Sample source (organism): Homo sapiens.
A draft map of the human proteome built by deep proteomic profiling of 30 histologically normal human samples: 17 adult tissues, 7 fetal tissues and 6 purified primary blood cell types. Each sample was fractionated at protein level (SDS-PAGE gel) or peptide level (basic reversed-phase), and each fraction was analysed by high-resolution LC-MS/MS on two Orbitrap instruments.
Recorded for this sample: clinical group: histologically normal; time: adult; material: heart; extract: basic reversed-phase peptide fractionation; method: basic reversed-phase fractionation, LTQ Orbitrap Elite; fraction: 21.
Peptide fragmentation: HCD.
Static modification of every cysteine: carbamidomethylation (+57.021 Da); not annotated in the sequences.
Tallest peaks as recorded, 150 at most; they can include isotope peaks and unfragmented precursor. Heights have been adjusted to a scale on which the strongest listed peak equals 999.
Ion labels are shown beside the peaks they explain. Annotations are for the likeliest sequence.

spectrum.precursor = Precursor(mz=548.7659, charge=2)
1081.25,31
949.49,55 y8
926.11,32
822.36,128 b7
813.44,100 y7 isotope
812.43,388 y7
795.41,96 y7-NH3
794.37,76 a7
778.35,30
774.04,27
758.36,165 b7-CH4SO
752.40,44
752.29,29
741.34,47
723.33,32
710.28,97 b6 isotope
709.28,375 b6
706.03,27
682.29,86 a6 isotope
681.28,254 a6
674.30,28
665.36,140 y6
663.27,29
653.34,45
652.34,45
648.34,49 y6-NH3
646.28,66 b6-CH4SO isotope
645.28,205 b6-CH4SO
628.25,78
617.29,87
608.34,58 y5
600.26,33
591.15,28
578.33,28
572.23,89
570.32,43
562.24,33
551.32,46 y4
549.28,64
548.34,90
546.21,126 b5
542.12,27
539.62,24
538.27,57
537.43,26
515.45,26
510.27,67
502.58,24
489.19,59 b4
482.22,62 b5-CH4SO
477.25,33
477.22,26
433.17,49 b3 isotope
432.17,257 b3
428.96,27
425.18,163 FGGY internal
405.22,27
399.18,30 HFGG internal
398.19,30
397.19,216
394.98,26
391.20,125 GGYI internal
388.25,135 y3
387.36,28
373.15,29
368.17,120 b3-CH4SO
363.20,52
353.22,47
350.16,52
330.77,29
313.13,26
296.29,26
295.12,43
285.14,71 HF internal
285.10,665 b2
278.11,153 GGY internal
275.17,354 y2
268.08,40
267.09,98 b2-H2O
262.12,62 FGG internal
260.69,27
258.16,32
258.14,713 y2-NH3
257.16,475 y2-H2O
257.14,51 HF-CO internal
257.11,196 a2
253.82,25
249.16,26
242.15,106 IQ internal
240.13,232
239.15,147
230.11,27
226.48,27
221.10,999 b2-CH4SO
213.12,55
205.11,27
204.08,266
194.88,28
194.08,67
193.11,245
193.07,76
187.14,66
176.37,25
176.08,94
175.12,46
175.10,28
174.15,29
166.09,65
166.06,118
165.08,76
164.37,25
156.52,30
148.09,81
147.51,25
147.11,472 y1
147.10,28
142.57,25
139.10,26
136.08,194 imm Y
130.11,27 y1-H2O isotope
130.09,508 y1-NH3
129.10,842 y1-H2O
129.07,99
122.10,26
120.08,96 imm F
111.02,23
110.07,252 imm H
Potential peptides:
1. M[Oxidation]HFGGYIQK: 99%
PTMs: oxidation on M1
Formula: C50H73N13O13S
Calculated monoisotopic mass: 1095.5172 Da
Precursor mass error: +0.1 ppm
Matched intensity: 70%
Bonds covered: 8 of 8
Protein match: Troponin T, cardiac muscle (TNNT2, P45379)
Neutral mass: 1095.517 Da